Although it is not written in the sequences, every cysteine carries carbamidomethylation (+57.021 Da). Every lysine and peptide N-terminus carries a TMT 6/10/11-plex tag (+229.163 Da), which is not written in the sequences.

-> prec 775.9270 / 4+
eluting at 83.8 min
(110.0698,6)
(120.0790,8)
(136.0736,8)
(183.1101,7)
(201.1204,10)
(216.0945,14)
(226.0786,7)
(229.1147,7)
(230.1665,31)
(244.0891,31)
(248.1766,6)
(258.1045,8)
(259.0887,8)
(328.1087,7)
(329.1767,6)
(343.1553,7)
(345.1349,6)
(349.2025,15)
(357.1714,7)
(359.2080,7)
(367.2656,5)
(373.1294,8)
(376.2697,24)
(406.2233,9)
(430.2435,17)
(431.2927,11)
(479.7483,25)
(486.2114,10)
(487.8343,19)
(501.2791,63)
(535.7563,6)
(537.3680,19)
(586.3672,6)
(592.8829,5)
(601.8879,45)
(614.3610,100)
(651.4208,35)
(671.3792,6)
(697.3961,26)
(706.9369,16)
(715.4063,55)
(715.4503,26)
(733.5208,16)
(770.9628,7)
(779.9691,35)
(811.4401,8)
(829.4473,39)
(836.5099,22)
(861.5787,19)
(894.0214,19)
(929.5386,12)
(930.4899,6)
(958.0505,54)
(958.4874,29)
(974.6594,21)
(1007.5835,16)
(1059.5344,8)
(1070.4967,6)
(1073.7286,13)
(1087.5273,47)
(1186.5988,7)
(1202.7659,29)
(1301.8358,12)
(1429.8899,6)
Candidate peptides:
1) EAALTNEEVGADLEQVEVLQKK, probability 99%
PTMs: only the fixed ones
Molecular formula: C127[13C]12H233N30[15N]3O45
Theoretical neutral mass: 3099.7272 Da
Share of listed intensity explained: 91%
Bond coverage: 21 of 21
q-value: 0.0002
Protein: Spectrin alpha chain, non-erythrocytic 1 (Sptan1, P16546)
Location: 1111-1132
Neutral mass: 3099.679 Da
Stretches of unproven order: none
Interpreted peaks:
| m/z | ion |
|---|---|
| 201.1204 | internal EV-CO |
| 216.0945 | internal TN |
| 226.0786 | internal NE-H2O |
| 229.1147 | internal EV |
| 230.1665 | cleaved tag |
| 244.0891 | internal NE |
| 258.1045 | internal EQ |
| 259.0887 | internal EE |
| 329.1767 | internal LTN |
| 343.1553 | internal VGAD |
| 345.1349 | internal TNE |
| 357.1714 | internal EQV |
| 359.2080 | b1+ |
| 367.2656 | y2++ |
| 373.1294 | internal NEE |
| 376.2697 | y1+ |
| 430.2435 | b2+ |
| 431.2927 | y3++ |
| 486.2114 | internal DLEQ |
| 487.8343 | y4++ |
| 501.2791 | b3+ |
| 537.3680 | y5++ |
| 586.3672 | a4+ |
| 592.8829 | y6-H2O++ |
| 601.8879 | y6++ |
| 614.3610 | b4+ |
| 651.4208 | y7++ |
| 697.3961 | b5-H2O+ |
| 706.9369 | y8-NH3++ |
| 715.4063 | b5+ |
| 715.4503 | y8++ |
| 733.5208 | y2+ |
| 770.9628 | y9-H2O++ |
| 779.9691 | y9++ |
| 811.4401 | b6-H2O+ |
| 829.4473 | b6+ |
| 836.5099 | y10++ |
| 861.5787 | y3+ |
| 894.0214 | y11++ |
| 929.5386 | y12++ |
| 930.4899 | a7+ |
| 958.0505 | y13++ |
| 958.4874 | b7+ |
| 974.6594 | y4+ |
| 1007.5835 | y14++ |
| 1059.5344 | a8+ |
| 1070.4967 | b8-NH3+ |
| 1073.7286 | y5+ |
| 1087.5273 | b8+ |
| 1186.5988 | b9+ |
| 1202.7659 | y6+ |
| 1301.8358 | y7+ |
| 1429.8899 | y8+ |

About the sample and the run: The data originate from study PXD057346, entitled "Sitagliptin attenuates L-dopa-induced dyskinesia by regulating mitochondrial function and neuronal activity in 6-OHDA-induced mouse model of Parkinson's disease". This sample is of Mus musculus origin. Sample details: run type: fraction series; material: striatum; mixed conditions: vehicle + L-dopa and sitagliptin + L-dopa; fraction: fraction 11. The protein sample was treated with trypsin for digestion. MS/MS on Orbitrap Exploris 240, fragmentation by HCD.